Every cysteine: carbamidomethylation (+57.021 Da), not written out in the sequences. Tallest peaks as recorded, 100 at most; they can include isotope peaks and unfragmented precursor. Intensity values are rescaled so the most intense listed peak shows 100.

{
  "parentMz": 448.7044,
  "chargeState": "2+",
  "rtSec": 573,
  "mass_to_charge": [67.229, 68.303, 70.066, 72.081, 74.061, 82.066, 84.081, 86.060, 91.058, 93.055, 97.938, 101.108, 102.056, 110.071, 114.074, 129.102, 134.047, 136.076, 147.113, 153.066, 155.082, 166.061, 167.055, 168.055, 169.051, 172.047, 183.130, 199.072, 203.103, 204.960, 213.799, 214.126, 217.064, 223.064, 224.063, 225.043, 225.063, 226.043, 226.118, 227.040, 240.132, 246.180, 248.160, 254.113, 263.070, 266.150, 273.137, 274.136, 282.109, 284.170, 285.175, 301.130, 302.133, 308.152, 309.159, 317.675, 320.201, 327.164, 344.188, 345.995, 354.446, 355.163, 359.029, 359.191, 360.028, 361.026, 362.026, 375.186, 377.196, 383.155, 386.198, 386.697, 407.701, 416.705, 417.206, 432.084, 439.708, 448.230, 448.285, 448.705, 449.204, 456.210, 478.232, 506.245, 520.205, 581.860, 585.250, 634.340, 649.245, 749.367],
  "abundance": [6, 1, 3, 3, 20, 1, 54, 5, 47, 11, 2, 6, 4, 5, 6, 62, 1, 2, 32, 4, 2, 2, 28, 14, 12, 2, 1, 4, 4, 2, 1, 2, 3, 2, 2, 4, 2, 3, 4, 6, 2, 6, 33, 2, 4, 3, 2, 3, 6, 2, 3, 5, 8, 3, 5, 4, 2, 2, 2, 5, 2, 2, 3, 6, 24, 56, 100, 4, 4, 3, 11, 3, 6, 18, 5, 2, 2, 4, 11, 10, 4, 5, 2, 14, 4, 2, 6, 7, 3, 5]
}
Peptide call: M(ox)DKEETK [confident]
Formula: C35H61N9O16S; Monoisotopic mass: 895.3957 Da; Matched intensity: 40%; Backbone bonds with an ion: 6 of 6; Protein match: Calumenin (CALU, A0A8P0P795); Location: 340-346
Assignments:
74.061  immonium T
84.081  immonium K-NH3
101.108  immonium K
102.056  immonium E
129.102  y1-H2O+
147.113  y1+
199.072  b2-CH4SO+
248.160  y2+
263.070  b2+
309.159  y5-NH3++
317.675  y5++
327.164  b3-CH4SO+
359.191  y3-H2O+
375.186  y6++
416.705  precursor-CH4SO++
417.206  precursor-CH4SO++ 13C
448.705  precursor++
449.204  precursor++ 13C
456.210  b4-CH4SO+
506.245  y4+
520.205  b4+
585.250  b5-CH4SO+
634.340  y5+
649.245  b5+
749.367  y6+

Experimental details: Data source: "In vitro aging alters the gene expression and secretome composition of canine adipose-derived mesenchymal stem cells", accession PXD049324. The material is from Canis lupus familiaris. Sample conditions: strain: adipose-derived mesenchymal stem cells; material: secretome (conditioned culture medium); health: healthy donor; medium: serum-free DMEM low glucose, 48 h; extract: TCA/deoxycholate protein precipitation, trypsin digest. Protein digestion was performed with trypsin. The instrument used was Q Exactive Plus.